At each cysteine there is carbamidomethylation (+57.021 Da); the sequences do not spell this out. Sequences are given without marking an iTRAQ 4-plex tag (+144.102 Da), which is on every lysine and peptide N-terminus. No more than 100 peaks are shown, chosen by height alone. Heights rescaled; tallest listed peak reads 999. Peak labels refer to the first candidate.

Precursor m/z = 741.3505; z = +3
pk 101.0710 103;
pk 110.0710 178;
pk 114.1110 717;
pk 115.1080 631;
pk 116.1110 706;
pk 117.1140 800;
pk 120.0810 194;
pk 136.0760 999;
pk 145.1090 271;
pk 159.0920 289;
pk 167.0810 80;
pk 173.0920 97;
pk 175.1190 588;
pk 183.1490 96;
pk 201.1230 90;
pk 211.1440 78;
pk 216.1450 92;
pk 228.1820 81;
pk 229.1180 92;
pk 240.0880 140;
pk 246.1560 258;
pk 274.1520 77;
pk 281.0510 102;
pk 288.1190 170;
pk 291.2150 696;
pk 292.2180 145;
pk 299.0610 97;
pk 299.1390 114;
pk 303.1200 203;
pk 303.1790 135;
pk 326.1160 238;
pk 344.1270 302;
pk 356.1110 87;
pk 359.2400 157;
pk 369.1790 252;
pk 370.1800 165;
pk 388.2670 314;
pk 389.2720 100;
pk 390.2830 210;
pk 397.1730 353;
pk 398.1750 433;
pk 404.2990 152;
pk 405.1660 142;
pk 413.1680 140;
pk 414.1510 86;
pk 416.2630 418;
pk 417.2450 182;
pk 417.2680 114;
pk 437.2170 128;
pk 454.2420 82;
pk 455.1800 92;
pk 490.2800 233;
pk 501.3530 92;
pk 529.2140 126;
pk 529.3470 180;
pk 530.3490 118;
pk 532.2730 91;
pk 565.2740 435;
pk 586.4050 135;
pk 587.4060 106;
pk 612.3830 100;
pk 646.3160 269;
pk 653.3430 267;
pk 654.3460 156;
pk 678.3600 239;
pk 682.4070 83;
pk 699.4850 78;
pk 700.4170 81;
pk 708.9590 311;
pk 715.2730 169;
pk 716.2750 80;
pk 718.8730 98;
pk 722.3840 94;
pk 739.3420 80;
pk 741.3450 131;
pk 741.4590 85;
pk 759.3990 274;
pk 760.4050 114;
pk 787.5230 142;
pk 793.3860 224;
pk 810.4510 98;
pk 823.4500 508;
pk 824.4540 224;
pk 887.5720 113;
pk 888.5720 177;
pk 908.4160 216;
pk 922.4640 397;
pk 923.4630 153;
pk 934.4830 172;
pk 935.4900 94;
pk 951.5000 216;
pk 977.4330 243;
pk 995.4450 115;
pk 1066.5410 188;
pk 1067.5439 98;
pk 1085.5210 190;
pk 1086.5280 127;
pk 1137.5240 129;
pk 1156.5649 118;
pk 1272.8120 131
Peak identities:
| m/z | ion |
|---|---|
| 175.12 | y1 +R |
| 417.25 | y3 +LE |
| 532.27 | y4 +D |
| 646.32 | y5 +N |
| 759.40 | y6 +L |
| 922.46 | y7 +Y |
| 1085.52 | y8 +Y |
| 1156.56 | y9 +A |
| 274.15 | b1 +E |
| 437.22 | b2 +Y |
| 565.27 | b3 +Q |
| 678.36 | b4 +L |
| 793.39 | b5 +N[Deamidated] |
| 908.42 | b6 +D |
| 995.45 | b7 +S |
| 1137.52 | b9 +AA |
| 977.43 | b7-18 |
| 246.16 | a1 |
| 101.07 | immonium Q |
| 136.08 | immonium Y |
| 145.11 | intact tag |
| 114.11 | tag reporter |
| 115.11 | tag reporter |
| 116.11 | tag reporter |
| 117.11 | tag reporter |
| 760.41 | y6 iso1 |
| 923.46 | y7 iso1 |
| 1086.53 | y8 iso1 |
Best hit: EYQLN[Deamidated]DSAAYYLNDLER - 99%
Theoretical neutral mass: 2221.0297 Da
Backbone bonds with an ion: 15 of 16
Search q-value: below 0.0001
Protein: Guanine nucleotide-binding protein G(i) subunit alpha-2 (Gnai2, P08752)
Species: Mus musculus
Residues the ladder does not order: L15-E16

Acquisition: Biological source: Mus musculus. The sample: material: sperm; itraq mix: Cmtm4 knockout and wild type. Protease: trypsin. Instrument | Q Exactive.